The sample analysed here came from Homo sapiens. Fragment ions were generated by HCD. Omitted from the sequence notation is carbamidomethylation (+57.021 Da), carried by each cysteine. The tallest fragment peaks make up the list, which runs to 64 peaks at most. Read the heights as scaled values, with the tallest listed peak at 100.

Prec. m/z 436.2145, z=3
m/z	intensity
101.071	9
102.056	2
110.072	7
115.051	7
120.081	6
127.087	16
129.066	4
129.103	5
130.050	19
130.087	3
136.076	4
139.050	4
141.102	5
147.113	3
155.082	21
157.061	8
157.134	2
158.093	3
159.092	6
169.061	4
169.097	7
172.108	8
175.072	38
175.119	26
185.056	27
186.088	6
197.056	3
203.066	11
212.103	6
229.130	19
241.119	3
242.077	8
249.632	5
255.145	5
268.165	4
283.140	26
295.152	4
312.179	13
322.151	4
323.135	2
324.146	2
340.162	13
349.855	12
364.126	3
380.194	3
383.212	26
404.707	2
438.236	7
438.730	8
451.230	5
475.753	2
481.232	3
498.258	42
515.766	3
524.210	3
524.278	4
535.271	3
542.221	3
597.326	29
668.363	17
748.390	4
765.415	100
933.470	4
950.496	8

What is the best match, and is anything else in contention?
N(deam)SGPGQPAVWHR (confident, 99%)

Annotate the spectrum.
765.415 y6
498.258 y3
175.072 a2
597.326 y4
185.056 b2-18
383.212 y6^2
283.140 int. PGQ
175.119 y1
155.082 int. GP
668.363 y5
127.087 int. GP-28
312.179 y2
340.162 int. GPGQ
349.855 y9^3
203.066 b2
101.071 Imm-Q
950.496 y8
242.077 b3-18
438.730 y7-17^2
169.097 int. PA
110.072 Imm-H
159.092 Imm-W
212.103 int. GPG
186.088 int. GQ
141.102 int. PA-28
451.230 int. PGQPA
249.632 y3^2
524.278 y9^2
933.470 y8-17
268.165 int. PAV
748.390 y6-17
295.152 y2-17
481.232 y3-17
542.221 b6
515.766 y9-17^2
524.210 b6-18
380.194 int. PGQP
158.093 y1-17
241.119 y3-17^2
324.146 int. WH
475.753 y8^2